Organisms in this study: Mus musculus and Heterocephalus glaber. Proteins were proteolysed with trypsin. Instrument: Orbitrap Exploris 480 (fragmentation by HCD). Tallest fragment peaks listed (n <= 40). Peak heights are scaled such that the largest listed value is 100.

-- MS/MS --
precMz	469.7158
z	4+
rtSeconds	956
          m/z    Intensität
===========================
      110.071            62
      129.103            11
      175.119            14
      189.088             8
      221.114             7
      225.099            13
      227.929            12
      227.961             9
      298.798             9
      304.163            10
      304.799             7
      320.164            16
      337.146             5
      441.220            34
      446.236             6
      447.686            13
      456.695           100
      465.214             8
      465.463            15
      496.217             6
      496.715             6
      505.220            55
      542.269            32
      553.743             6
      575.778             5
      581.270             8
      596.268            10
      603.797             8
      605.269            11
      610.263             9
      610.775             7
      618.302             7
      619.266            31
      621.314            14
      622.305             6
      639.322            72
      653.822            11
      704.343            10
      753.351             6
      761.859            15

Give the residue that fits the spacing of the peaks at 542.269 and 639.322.
For a gap of 97.053, the match is proline (P), with residue mass 97.053.

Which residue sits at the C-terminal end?
Arginine, i.e. R.

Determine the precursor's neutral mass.
First m/z − 1.00728, then × 4: 1874.834 Da.

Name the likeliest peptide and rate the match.
HSEDTADRPPMPTHER
Probability: 0.99

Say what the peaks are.
110.071 Imm-H
175.119 y_1
221.114 y_3++
225.099 b_2
304.163 y_2
304.799 b_8+++
320.164 y_5++
337.146 b_9+++
441.220 y_3
447.686 b_8-H2O++
456.695 b_8++
465.214 p-H2O++++
465.463 p-NH3++++
496.217 b_9-H2O++
496.715 b_9-H2O++ iso1
505.220 b_9++
542.269 y_4
553.743 b_10++
610.263 b_11-H2O++
618.302 y_10++
619.266 b_11++
621.314 y_5-H2O
639.322 y_5
653.822 y_11++
704.343 y_12++
753.351 y_13-NH3++
761.859 y_13++